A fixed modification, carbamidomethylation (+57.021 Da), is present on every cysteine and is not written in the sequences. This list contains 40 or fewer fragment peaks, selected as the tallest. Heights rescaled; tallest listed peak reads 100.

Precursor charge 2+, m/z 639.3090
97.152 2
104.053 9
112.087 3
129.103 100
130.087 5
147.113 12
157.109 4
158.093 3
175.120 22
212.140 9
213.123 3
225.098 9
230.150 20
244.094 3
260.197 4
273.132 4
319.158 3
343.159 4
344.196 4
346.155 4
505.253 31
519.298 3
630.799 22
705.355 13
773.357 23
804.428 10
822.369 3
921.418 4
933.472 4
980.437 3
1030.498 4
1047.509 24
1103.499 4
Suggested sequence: RAEVMADAAGMR, strong
PTMs: none
Molecular formula: C50H88N18O17S2
Bonds covered: 4 of 11
Measured neutral mass: 1276.603 Da
Order not fixed by the main ion series: R1-E3, M5-D7, A8-M11
Fragment assignments: 104.053 is M immonium | 112.087 is R-NH3 immonium | 157.109 is y1-H2O | 158.093 is y1-NH3 | 175.120 is y1 | 346.155 is y3-NH3 | 505.253 is y5 | 630.799 is prec-NH3++ | 773.357 is b7 | 822.369 is y8 | 921.418 is y9 | 1103.499 is b11

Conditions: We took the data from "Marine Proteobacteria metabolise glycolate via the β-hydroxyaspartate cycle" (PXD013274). The sample originates from Paracoccus denitrificans PD1222. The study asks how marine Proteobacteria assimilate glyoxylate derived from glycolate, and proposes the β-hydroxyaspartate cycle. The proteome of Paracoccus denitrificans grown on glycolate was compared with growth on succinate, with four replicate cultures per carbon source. Sample conditions: strain: PD1222; material: cells; time: mid-exponential phase; extract: SDS lysate, tryptic peptides (SP3). Digestion of the proteins employed trypsin. Source instrument: Q Exactive.